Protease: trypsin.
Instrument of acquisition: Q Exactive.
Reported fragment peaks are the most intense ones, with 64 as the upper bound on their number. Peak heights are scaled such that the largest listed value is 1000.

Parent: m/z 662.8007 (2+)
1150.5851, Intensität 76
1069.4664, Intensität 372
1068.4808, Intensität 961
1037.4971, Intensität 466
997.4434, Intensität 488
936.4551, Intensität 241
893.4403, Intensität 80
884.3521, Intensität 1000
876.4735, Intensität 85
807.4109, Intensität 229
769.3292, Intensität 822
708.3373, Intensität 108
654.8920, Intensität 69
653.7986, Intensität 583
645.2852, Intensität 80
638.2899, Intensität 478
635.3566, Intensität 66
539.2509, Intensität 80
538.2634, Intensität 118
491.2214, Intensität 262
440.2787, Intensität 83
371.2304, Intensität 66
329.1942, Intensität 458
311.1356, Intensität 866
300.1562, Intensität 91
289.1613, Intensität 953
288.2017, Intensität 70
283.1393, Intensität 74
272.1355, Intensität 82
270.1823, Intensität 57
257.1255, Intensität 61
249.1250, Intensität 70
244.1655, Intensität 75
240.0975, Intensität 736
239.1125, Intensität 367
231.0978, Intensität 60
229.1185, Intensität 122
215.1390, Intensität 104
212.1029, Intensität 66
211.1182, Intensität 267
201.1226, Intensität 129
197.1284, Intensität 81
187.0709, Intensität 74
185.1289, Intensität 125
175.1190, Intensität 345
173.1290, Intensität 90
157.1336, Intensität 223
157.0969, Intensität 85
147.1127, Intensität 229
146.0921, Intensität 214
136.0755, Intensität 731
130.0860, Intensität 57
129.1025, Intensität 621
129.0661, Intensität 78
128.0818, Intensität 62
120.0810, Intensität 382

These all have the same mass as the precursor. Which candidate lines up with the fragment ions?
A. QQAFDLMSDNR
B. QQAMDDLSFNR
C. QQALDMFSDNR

Answer: C

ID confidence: confident
Fragment ions:
120.0810,immonium F
157.1336,int(AL-CO)
175.1190,y1
185.1289,int(AL)
201.1226,int(LD-CO)
229.1185,int(LD)
239.1125,b2-H2O
240.0975,b2-NH3
257.1255,b2
272.1355,y2-NH3
289.1613,y2
300.1562,int(ALD)
311.1356,b3-NH3
491.2214,y4
538.2634,b5-H2O
539.2509,b5-NH3
638.2899,y5
653.7986,precursor-H2O^2
769.3292,y6
884.3521,y7
997.4434,y8
1068.4808,y9